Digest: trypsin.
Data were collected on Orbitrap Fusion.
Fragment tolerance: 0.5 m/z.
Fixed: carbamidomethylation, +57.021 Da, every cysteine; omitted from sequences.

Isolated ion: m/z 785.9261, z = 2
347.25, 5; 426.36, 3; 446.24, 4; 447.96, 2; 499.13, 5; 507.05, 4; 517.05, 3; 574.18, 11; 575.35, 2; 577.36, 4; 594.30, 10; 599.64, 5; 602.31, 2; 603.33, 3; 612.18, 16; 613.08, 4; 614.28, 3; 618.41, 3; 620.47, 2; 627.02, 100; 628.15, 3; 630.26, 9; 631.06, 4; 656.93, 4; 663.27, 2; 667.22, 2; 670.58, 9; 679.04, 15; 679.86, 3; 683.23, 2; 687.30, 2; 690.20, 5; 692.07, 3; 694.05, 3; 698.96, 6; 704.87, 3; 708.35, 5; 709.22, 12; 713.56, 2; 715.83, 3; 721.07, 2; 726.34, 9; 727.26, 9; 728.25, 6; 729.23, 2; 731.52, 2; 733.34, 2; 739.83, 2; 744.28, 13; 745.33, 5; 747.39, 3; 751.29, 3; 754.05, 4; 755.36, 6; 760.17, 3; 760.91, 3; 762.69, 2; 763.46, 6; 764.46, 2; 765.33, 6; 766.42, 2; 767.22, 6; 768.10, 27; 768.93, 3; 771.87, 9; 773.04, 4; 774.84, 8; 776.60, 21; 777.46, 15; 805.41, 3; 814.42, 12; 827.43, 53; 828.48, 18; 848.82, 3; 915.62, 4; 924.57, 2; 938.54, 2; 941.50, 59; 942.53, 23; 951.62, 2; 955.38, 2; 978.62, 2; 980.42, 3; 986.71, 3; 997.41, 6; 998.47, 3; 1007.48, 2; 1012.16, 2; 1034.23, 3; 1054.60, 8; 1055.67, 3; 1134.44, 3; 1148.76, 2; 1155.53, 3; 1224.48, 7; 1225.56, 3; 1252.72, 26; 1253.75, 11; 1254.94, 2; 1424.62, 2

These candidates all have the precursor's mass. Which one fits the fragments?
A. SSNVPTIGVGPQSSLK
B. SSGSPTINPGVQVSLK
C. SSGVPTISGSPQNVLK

Selected: B, SSGSPTINPGVQVSLK. In terms of matched b and y ions, the counts are 4 for A, 17 for B and 5 for C.

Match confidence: almost certain
Fragment annotation: y3 347.25, y4 446.24, b6-18 499.13, y5 574.18, y5 iso1 575.35, a7 602.31, b7-18 612.18, b7-18 iso1 613.08, y12^2 627.02, b7 630.26, y13^2 670.58, b8-18 726.34, b8-17 727.26, b8 744.28, b8 iso1 745.33, y8 827.43, y8 iso1 828.48, y9 941.50, y9 iso1 942.53, b11-17 980.42, b11 997.41, b11 iso1 998.47, y10 1054.60, y10 iso1 1055.67, y11 1155.53, b13 1224.48, b13 iso1 1225.56, y12 1252.72, y12 iso1 1253.75, b15 1424.62